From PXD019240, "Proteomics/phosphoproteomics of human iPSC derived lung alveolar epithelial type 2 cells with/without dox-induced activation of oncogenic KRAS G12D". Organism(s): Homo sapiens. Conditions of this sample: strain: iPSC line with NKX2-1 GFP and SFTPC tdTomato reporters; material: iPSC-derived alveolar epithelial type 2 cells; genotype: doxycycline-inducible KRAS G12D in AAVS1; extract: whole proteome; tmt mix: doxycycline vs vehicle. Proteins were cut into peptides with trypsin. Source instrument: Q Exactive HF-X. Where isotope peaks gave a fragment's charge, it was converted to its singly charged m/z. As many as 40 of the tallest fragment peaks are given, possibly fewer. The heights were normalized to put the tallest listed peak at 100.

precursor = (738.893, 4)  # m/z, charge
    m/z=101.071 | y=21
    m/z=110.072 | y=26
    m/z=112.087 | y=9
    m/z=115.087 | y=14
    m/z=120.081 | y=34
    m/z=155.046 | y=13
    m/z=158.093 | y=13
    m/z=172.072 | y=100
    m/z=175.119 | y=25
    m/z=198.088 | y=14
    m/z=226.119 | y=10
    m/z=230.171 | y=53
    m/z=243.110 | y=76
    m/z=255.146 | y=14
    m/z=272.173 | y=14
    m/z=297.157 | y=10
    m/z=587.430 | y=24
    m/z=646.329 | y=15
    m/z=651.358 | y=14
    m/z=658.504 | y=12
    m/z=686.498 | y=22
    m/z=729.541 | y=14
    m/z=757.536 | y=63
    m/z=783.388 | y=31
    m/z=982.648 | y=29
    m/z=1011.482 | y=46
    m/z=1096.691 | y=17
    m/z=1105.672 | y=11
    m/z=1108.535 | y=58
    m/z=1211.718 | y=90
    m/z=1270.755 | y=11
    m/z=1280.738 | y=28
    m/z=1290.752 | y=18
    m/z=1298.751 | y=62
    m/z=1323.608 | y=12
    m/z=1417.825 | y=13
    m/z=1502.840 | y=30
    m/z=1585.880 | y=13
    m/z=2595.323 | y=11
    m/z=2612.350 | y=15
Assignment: (+229.16)-K(+229.16)VAPQNDSFGTQLPPMHQQQSR, very high
Mods: a TMT 6/10/11-plex tag on the N-terminus and a TMT 6/10/11-plex tag on K1
Calculated monoisotopic mass: 2951.5442 Da
Explained intensity: 76%
Backbone bonds with an ion: 13 of 21
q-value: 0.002
Source protein: Far upstream element-binding protein 1 (FUBP1, Q96AE4)
Residues: 77-98
Protein's organism: Homo sapiens
Measured neutral mass: 2951.543 Da
Order not fixed by the main ion series: P4-Q5, F9-G10, T11-L13, P15-M16, Q18-S21
Labelled peaks: y1 = 175.119, y5 = 646.329, y6 = 783.388, y8 = 1011.482, y9 = 1108.535, b1 = 587.430, b2 = 686.498, b3 = 757.536, b5 = 982.648, b6 = 1096.691, b7 = 1211.718, b8 = 1298.751, b10 = 1502.840, y1-NH3 = 158.093, b8-H2O = 1280.738, b11-H2O = 1585.880, a2 = 658.504, a3 = 729.541, a8 = 1270.755, internal PQ = 226.119, internal QN = 243.110, internal APQ = 297.157, Imm-Q = 101.071, Imm-H = 110.072, Imm-R-NH3 = 112.087, Imm-F = 120.081, intact tag = 230.171